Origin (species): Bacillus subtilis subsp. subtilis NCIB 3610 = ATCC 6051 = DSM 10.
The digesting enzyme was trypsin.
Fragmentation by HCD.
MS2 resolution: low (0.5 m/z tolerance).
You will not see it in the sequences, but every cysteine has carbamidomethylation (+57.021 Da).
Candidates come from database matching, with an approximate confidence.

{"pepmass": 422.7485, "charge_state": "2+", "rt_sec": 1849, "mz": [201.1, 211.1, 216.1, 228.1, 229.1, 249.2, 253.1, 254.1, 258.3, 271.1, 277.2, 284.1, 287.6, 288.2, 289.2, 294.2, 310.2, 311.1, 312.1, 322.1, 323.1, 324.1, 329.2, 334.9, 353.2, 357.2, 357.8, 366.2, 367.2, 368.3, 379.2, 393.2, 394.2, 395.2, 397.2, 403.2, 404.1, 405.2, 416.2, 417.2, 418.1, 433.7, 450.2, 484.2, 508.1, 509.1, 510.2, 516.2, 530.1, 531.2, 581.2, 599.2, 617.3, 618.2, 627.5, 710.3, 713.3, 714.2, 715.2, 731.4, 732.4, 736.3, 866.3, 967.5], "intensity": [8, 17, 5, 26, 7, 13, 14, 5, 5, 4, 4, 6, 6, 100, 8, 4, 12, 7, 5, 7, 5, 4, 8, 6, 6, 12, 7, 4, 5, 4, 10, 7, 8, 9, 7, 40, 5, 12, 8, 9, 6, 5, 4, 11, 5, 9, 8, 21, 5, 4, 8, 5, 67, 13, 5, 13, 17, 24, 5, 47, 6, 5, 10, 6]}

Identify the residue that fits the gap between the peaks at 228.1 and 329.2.
That is a gap of 101.1, so it matches threonine (T) (residue mass 101.0).

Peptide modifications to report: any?
No, there is none to report.

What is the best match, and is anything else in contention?
LNTIDLR [99%]

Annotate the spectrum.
{"y2": 288.2, "y5": 617.3, "y6": 731.4, "y3": 403.2, "b2": 228.1, "y6-NH3": 714.2, "y4": 516.2, "y6-H2O": 713.3, "b2-NH3": 211.1, "y5 M+1": 618.2, "y6-H2O++": 357.2, "b3": 329.2, "y6 M+1": 732.4, "y3 M+1": 404.1, "y6-NH3 M+1": 715.2, "y2-NH3": 271.1, "y6++": 366.2}

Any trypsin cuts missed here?
There are none.

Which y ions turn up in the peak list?
y2, y3, y4, y5 and y6.

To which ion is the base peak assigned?
The peak at m/z 288.2 belongs to y2, i.e. the last 2 residues (LR), charge 1+.

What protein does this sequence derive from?
Plipastatin synthase subunit D (ppsD, P94459), residues 911 to 917.